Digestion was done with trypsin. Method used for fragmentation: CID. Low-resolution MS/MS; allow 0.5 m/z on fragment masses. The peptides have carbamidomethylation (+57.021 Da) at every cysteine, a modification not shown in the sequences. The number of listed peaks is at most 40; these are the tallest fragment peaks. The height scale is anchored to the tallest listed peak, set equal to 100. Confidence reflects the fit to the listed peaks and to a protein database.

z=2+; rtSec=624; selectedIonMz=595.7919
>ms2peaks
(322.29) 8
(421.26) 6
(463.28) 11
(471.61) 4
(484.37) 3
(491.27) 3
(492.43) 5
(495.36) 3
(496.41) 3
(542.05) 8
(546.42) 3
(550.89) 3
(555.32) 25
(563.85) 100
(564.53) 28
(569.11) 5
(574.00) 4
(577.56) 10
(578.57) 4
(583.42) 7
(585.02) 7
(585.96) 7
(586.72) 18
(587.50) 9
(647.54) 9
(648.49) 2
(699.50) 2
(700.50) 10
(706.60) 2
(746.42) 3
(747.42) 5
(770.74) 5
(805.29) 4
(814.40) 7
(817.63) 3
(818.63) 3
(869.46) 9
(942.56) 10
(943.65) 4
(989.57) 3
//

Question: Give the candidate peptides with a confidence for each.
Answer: TM[+15.9949]QNHAAVFR
Certainty: almost certain, 99%

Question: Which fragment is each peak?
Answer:
322.29	y2
421.26	y3
463.28	a4
491.27	b4
492.43	y4
546.42	y5-NH3
586.72	prec-H2O++
699.50	b6
700.50	y6
869.46	b8
942.56	y8
943.65	y8 isotope

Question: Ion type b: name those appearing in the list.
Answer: b4, b6 and b8.

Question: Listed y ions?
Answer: y2, y3, y4, y6 and y8.

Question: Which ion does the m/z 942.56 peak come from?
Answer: The identity of the m/z 942.56 peak is y8: the last 8 residues (QNHAAVFR), charge 1+.